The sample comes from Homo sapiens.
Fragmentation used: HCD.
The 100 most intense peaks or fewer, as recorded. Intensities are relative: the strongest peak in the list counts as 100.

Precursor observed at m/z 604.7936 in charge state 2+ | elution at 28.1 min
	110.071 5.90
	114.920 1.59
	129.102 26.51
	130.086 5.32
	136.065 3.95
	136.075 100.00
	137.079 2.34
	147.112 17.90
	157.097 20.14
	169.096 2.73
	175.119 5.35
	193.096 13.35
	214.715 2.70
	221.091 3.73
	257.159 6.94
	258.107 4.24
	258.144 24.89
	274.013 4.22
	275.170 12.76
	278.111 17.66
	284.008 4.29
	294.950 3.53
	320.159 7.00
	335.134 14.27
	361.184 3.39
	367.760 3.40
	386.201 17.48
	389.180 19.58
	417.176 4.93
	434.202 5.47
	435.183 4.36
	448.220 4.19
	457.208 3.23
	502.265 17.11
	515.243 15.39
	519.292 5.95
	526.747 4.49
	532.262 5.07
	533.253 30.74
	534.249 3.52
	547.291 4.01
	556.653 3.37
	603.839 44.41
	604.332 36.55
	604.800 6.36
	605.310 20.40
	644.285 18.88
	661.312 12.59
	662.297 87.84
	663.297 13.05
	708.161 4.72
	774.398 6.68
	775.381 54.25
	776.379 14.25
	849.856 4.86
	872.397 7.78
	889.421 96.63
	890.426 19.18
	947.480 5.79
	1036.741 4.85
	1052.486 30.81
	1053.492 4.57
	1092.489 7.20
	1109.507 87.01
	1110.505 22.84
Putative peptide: VGYNIEQ[+0.9840]EQK, probability 99%
PTMs: deamidation on Q7
Theoretical neutral mass: 1207.5721 Da
Error: +0.5 ppm
Matched intensity: 77%
Measured neutral mass: 1207.573 Da
Annotated peaks: [(147.11, "y1"), (275.17, "y2"), (533.25, "y4"), (662.30, "y5"), (775.38, "y6"), (889.42, "y7"), (1052.49, "y8"), (526.75, "y8++"), (1109.51, "y9"), (157.10, "b2"), (320.16, "b3"), (434.20, "b4"), (547.29, "b5"), (130.09, "y1-NH3"), (257.16, "y2-H2O"), (258.14, "y2-NH3"), (386.20, "y3-H2O"), (515.24, "y4-H2O"), (644.29, "y5-H2O"), (872.40, "y7-NH3"), (1092.49, "y9-NH3"), (417.18, "b4-NH3"), (129.10, "a2"), (519.29, "a5"), (193.10, "int GY-CO"), (221.09, "int GY"), (258.11, "int EQ"), (278.11, "int YN"), (335.13, "int GYN"), (448.22, "int GYNI"), (136.08, "imm. Y"), (137.08, "imm. Y isotope"), (663.30, "y5 isotope"), (776.38, "y6 isotope"), (890.43, "y7 isotope"), (1053.49, "y8 isotope"), (1110.51, "y9 isotope")]